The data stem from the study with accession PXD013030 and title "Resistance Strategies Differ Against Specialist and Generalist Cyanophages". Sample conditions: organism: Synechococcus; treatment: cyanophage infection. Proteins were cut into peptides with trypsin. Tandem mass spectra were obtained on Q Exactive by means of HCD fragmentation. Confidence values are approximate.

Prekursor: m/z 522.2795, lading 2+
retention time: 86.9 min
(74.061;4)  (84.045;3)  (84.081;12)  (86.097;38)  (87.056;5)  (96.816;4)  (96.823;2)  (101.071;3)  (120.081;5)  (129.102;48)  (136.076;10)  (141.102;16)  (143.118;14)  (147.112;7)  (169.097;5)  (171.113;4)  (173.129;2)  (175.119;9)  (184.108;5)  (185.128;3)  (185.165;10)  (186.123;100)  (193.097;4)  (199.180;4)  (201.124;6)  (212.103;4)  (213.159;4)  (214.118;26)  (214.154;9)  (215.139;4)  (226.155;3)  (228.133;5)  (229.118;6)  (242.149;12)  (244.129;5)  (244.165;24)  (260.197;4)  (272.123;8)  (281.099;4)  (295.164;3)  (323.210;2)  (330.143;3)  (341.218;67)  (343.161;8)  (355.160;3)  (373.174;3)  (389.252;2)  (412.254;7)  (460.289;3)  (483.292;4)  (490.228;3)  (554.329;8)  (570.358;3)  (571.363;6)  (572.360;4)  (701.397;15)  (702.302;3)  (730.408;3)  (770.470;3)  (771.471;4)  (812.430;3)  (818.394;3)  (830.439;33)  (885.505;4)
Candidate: (cam)-GVEFAAAPPK (0.70)
Peak annotations:
* 147.11 = y1
* 244.17 = y2
* 341.22 = y3
* 412.25 = y4
* 483.29 = y5
* 242.15 = y5²⁺
* 554.33 = y6
* 701.40 = y7
* 830.44 = y8
* 214.12 = b2
* 343.16 = b3
* 490.23 = b4
* 129.10 = y1-H2O
* 226.16 = y2-H2O
* 323.21 = y3-H2O
* 812.43 = y8-H2O
* 87.06 = a1
* 186.12 = a2
* 141.10 = int AP-CO
* 169.10 = int AP
* 201.12 = int VE-CO
* 229.12 = int VE
* 84.05 = E-H2O immonium
* 84.08 = K-NH3 immonium
* 120.08 = F immonium